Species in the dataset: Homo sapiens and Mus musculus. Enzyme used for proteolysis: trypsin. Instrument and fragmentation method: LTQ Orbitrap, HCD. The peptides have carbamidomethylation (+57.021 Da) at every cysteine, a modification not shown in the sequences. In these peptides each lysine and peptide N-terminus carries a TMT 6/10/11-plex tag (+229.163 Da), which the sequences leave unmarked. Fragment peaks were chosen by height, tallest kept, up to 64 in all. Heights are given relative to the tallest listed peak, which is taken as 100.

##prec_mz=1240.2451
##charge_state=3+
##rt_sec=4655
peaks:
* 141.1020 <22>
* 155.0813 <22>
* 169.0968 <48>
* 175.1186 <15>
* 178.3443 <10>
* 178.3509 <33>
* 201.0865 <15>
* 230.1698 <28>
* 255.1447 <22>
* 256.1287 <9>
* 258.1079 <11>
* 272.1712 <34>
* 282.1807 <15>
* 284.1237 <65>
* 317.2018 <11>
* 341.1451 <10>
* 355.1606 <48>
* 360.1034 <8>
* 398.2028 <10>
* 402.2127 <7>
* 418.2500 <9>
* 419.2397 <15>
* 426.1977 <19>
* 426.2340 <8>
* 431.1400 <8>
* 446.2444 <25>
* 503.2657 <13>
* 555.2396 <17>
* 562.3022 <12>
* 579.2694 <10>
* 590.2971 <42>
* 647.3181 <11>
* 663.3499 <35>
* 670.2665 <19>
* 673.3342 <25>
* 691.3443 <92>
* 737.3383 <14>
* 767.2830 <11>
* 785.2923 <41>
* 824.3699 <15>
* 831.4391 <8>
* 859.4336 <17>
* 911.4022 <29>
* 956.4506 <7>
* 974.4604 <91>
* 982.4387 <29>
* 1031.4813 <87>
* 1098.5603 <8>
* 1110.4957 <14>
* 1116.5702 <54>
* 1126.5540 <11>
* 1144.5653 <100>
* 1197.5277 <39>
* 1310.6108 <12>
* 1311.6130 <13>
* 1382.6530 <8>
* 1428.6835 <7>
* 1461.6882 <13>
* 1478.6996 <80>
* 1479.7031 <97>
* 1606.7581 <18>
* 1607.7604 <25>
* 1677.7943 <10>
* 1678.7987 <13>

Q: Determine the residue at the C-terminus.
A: R, that is, arginine.

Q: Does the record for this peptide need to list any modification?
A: No, nothing to report.

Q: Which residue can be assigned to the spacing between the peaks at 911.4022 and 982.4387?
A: With a residue mass of 71.0371, alanine (A) matches the gap of 71.0365.

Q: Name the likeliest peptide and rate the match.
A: SEGSTPADGLPGEAAEDDLAGAPALSQASSGTCFPR (high, 99%)

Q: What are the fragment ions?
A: 175.1186 -> y1+, 272.1712 -> y2+, 419.2397 -> y3+, 579.2694 -> y4+, 737.3383 -> y6+, 824.3699 -> y7+, 911.4022 -> y8+, 982.4387 -> y9+, 1110.4957 -> y10+, 1197.5277 -> y11+, 1310.6108 -> y12+, 1478.6996 -> y14+, 1606.7581 -> y16+, 1677.7943 -> y17+, 317.2018 -> b1+, 446.2444 -> b2+, 503.2657 -> b3+, 590.2971 -> b4+, 691.3443 -> b5+, 859.4336 -> b7+, 974.4604 -> b8+, 1031.4813 -> b9+, 1144.5653 -> b10+, 255.1447 -> y2-NH3+, 402.2127 -> y3-NH3+, 1461.6882 -> y14-NH3+, 673.3342 -> b5-H2O+, 956.4506 -> b8-H2O+, 1126.5540 -> b10-H2O+, 418.2500 -> a2+, 562.3022 -> a4+, 663.3499 -> a5+, 831.4391 -> a7+, 1116.5702 -> a10+, 141.1020 -> internal PA-CO, 155.0813 -> internal PG, 169.0968 -> internal PA, 201.0865 -> internal EA, 258.1079 -> internal GEA, 282.1807 -> internal PAL, 284.1237 -> internal PAD, 341.1451 -> internal PADG, 355.1606 -> internal PGEA, 360.1034 -> internal EDD, 426.1977 -> internal PGEAA, 431.1400 -> internal AEDD, 555.2396 -> internal PGEAAE, 230.1698 -> whole tag, 1311.6130 -> y12+ isotope, 1479.7031 -> y14+ isotope, 1607.7604 -> y16+ isotope, 1678.7987 -> y17+ isotope

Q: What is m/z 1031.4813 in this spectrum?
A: m/z: 1031.4813 | Ion: b9+ | Description: the first 9 residues (SEGSTPADG), charge 1+

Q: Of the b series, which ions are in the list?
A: b1, b2, b3, b4, b5, b7, b8, b9 and b10.

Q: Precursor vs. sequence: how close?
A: m/z (calc) = 1240.2495; error = -3.6 ppm.

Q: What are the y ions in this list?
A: y1, y2, y3, y4, y6, y7, y8, y9, y10, y11, y12, y14, y16 and y17.